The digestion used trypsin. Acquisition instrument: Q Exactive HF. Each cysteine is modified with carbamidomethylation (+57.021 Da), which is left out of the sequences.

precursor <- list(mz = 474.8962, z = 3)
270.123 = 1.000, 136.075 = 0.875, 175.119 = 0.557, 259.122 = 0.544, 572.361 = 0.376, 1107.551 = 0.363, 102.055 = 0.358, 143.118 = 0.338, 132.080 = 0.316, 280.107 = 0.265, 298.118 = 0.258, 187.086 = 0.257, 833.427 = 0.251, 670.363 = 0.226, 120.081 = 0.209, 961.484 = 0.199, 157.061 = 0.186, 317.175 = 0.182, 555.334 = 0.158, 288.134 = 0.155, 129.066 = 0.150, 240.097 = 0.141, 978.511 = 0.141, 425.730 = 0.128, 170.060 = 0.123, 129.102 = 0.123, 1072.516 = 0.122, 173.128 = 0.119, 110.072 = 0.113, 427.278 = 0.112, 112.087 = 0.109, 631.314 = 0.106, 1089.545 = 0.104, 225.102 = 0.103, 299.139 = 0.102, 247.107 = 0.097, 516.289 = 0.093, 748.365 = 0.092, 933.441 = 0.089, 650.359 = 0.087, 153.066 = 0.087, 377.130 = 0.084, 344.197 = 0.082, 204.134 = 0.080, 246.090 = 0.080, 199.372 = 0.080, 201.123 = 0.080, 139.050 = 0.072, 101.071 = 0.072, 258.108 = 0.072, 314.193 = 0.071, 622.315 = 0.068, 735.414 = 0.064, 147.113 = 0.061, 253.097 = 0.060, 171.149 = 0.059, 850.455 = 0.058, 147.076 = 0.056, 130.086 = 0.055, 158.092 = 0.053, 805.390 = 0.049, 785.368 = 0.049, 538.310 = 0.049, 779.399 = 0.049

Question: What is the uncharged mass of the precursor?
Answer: In daltons, 1421.667, from (m/z − 1.00728) × 3.

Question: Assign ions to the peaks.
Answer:
  175.119 y1 +R
  572.361 y4 +QLR
  344.197 y5^2 +D
  850.455 y6 +Y
  425.730 y6^2
  978.511 y7 +Q
  1107.551 y8 +E
  158.092 y1-17
  314.193 y2-17
  427.278 y3-17
  555.334 y4-17
  670.363 y5-17
  833.427 y6-17
  961.484 y7-17
  1089.545 y8-18
  298.118 b2-18
  102.055 a1
  288.134 a2
  240.097 EQ-18 internal
  258.108 EQ internal
  101.071 imm Q
  112.087 imm R-17
  136.075 imm Y

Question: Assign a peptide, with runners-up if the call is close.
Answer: EWEQYDQLRR (prob. 99%)

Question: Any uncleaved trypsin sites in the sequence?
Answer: 1 skipped, after R9.